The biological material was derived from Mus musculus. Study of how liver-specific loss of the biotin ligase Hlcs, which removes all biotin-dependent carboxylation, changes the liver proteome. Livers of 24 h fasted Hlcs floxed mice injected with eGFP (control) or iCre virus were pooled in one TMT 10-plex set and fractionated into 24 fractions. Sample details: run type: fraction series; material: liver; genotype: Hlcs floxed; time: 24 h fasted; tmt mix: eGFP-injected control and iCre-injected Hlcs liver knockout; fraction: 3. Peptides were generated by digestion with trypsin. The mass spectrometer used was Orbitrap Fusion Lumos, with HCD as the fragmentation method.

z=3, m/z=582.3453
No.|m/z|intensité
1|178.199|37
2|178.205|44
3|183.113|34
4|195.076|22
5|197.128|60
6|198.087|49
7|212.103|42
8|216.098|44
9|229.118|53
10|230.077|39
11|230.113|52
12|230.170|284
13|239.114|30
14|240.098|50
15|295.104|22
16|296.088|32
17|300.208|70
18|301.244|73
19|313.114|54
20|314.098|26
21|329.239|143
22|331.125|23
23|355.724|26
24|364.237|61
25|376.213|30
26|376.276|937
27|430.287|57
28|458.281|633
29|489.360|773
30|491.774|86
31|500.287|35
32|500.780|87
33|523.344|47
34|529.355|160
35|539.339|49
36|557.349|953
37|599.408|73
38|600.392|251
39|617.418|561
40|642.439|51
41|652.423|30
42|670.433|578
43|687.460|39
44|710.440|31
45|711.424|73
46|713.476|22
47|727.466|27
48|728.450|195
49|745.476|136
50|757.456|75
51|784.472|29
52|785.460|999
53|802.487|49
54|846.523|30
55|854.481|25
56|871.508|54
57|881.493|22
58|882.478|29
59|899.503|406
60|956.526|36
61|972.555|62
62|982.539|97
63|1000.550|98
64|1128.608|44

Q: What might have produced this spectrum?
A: [+229.1629]-VEVLDNTQQLK[+229.1629]
Certainty: 99%

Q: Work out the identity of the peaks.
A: NT-18 internal = 198.09 | TQ-18 internal = 212.10 | NT internal = 216.10 | EV internal = 229.12 | DN internal = 230.08 | TQ internal = 230.11 | tag ion = 230.17 | a1 = 301.24 | DNT-18 internal = 313.11 | b1 = 329.24 | DNT internal = 331.13 | y1 = 376.28 | a2 = 430.29 | b2 = 458.28 | y2 = 489.36 | a3 = 529.36 | b3-18 = 539.34 | b3 = 557.35 | y3-18 = 599.41 | y3-17 = 600.39 | y3 = 617.42 | a4 = 642.44 | b4-18 = 652.42 | b4 = 670.43 | y4-18 = 727.47 | y4-17 = 728.45 | y4 = 745.48 | b5 = 785.46 | y5 = 846.52 | a6 = 871.51 | b6-18 = 881.49 | b6-17 = 882.48 | b6 = 899.50 | a7 = 972.56 | b7-18 = 982.54 | b7 = 1000.55 | b8 = 1128.61

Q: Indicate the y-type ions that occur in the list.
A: y1, y2, y3, y4 and y5.